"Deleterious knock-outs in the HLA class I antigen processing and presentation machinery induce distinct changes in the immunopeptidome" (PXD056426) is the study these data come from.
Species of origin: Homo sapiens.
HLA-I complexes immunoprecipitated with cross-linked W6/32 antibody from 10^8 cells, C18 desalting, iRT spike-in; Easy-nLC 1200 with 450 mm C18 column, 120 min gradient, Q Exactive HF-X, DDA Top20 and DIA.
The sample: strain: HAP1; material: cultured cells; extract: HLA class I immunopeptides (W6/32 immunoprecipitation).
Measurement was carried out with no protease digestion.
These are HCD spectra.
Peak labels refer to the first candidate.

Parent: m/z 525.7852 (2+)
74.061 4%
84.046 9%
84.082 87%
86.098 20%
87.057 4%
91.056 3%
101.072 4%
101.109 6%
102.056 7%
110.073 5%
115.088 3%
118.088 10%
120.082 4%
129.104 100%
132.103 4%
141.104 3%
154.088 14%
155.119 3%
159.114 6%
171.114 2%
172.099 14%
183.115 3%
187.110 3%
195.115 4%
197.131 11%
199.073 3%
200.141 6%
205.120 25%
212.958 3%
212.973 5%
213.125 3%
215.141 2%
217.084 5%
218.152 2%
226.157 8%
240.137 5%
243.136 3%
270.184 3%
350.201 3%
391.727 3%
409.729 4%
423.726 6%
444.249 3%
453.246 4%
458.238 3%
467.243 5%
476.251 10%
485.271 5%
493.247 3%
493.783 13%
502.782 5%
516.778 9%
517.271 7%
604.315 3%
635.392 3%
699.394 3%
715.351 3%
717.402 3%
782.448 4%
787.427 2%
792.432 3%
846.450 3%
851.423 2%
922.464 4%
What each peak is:
immonium K-NH3	84.082
y2	205.120
immonium L/I	86.098
p-CH4SO++	493.783
y1	118.088
immonium E-H2O	84.046
p-H2O++	516.778
immonium E	102.056
p-NH3++	517.271
a1	101.109
b7++	423.726
b2	200.141
b8++	467.243
y8	922.464
b7-CH4SO	782.448
b7	846.450
b6-H2O++	350.201
b8-H2O++	458.238
b5	604.315
b6	717.402
b2-NH3	183.115
y2-H2O	187.110
b6-H2O	699.394
y7	851.423
y7-CH4SO	787.427
Suggested sequence: KAM(+15.99)EKLESV
Est. probability: 99%
Monoisotopic mass: 1049.5427 Da
Bond coverage: 6 of 8
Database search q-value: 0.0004
From protein: Structural maintenance of chromosomes protein 1A (SMC1A, Q14683)
Position in protein: 1026-1034
Organism: Homo sapiens
Order not fixed by the main ion series: M3-K5